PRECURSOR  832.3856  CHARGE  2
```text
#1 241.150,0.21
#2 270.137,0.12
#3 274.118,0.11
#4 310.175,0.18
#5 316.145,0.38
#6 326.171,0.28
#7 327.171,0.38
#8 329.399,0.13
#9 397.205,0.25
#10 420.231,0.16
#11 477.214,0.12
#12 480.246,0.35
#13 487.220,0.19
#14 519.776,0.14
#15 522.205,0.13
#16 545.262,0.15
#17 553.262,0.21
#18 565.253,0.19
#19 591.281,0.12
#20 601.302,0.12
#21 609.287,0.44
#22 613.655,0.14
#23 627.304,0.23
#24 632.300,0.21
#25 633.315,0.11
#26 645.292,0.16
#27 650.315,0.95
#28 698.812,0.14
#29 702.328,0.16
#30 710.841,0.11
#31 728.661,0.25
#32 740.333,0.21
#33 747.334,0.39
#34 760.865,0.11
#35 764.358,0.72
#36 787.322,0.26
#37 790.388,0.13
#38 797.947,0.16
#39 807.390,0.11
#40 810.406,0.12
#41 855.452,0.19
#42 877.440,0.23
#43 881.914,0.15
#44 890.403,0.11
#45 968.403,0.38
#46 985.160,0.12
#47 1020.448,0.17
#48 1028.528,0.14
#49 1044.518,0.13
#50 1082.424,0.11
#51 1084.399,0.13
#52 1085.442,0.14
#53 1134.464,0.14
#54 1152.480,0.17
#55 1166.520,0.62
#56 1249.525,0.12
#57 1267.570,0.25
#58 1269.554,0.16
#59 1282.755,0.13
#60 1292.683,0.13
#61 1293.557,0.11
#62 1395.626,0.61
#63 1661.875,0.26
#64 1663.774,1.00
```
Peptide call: [Delta:H(2)C(2)]-ELGATEC[Carbamidomethyl]INPQDYK, probability 0.90
Modified residues: an acetaldehyde adduct on the N-terminus and carbamidomethylation on C7
Explained intensity: 51%
Neutral mass: 1662.757 Da
Stretches of unproven order: E1-L2, Q11-D12, Y13-K14
Peak identities:
- 241.150: a2
- 310.175: y2
- 326.171: b3
- 397.205: b4
- 480.246: b5-H2O
- 553.262: y4
- 609.287: b6-H2O
- 627.304: b6
- 632.300: y5-H2O
- 650.315: y5
- 747.334: y6-NH3
- 764.358: y6
- 787.322: b7
- 877.440: y7
- 1020.448: y8-NH3
- 1166.520: y9
- 1267.570: y10
- 1395.626: y12
- 1663.774: prec

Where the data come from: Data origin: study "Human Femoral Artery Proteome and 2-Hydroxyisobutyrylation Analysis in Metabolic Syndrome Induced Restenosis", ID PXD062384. The sample was sourced from Homo sapiens. Digestion: trypsin. What were the spectra measured on? timsTOF Pro. The software merged each recognised isotope cluster into one peak at charge 1.